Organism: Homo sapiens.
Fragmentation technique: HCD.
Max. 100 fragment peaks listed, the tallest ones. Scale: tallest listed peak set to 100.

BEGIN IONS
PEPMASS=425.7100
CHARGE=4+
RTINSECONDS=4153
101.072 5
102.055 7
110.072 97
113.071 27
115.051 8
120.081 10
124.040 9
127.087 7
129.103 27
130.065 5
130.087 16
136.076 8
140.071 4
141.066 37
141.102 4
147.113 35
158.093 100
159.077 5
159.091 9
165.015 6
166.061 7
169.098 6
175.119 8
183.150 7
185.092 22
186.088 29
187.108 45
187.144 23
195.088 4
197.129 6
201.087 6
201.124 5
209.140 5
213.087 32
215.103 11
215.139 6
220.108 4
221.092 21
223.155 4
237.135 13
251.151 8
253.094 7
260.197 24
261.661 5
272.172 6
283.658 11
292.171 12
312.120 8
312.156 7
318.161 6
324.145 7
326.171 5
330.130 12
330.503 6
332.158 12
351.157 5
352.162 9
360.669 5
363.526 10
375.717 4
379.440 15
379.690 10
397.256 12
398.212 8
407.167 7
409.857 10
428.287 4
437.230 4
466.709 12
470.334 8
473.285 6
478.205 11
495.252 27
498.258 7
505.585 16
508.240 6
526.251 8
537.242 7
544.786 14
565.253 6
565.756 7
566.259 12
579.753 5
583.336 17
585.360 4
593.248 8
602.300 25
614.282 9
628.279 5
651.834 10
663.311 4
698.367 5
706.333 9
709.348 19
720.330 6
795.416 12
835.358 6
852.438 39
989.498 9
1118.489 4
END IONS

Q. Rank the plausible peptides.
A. NAPDVDVHGPDWHLK
Confidence: firm, 99%

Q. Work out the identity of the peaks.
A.
110.072 imm H
129.103 y1-H2O+
130.087 y1-NH3+
141.102 internal-AP-CO
147.113 y1+
158.093 a2+
159.091 imm W
169.098 internal-AP
185.092 internal-PD-CO
186.088 b2+
187.108 internal-DV-CO
195.088 internal-HG
209.140 internal-VH-CO
213.087 internal-PD
215.103 internal-DV
223.155 internal-HL-CO
237.135 internal-VH
251.151 internal-HL
260.197 y2+
283.658 y4-NH3++
292.171 y4++
312.156 internal-PDV
324.145 internal-WH
330.130 internal-DVD
330.503 y8+++
352.162 internal-DVH
363.526 y9+++
379.440 y13++++
379.690 y13++++ iso1
397.256 y3+
398.212 y6++
407.167 internal-HGPD
437.230 internal-WHL
495.252 y8++
505.585 y13+++
526.251 internal-PDVDV
544.786 y9++
583.336 y4+
602.300 y10++
651.834 y11++
663.311 internal-PDVDVH
698.367 y5+
709.348 y12++
795.416 y6+
852.438 y7+
989.498 y8+